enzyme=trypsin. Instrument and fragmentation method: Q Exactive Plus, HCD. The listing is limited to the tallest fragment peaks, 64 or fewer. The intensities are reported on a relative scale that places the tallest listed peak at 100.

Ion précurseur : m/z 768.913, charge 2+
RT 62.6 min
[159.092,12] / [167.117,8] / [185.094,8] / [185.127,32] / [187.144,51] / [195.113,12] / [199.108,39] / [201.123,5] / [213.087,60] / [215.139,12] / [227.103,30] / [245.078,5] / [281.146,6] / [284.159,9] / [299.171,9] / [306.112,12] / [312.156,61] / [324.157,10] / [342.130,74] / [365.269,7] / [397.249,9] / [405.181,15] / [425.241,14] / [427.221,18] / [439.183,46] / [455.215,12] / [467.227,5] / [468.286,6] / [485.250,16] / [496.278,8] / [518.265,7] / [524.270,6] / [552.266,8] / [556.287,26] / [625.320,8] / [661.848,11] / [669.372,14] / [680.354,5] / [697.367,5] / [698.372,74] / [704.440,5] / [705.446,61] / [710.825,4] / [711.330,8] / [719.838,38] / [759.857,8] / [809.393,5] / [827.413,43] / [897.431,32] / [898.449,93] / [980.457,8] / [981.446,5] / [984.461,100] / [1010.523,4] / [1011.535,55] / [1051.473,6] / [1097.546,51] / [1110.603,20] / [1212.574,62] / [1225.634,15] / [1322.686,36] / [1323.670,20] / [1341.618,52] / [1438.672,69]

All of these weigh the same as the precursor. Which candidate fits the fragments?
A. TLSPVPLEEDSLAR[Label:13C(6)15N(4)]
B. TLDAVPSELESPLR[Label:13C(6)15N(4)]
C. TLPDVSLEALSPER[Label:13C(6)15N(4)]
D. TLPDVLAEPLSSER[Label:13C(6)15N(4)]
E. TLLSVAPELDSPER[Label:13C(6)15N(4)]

Option D: TLPDVLAEPLSSER[Label:13C(6)15N(4)]. Compare the matched b and y ions: 4 for A, 4 for B, 8 for C, 11 for D and 4 for E.

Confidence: almost certain
Identified fragments: {"y_1+": 185.127, "y_6+": 698.372, "y_7+": 827.413, "y_8+": 898.449, "y_9+": 1011.535, "y_10+": 1110.603, "y_11+": 1225.634, "y_12+": 1322.686, "y_12++": 661.848, "b_2+": 215.139, "b_4+": 427.221, "y_1-H2O+": 167.117, "y_6-H2O+": 680.354, "a_2+": 187.144, "int(PDV)": 312.156, "int(LPDV)": 425.241, "int(PDVLA)": 496.278, "int(PDVLAE)": 625.320}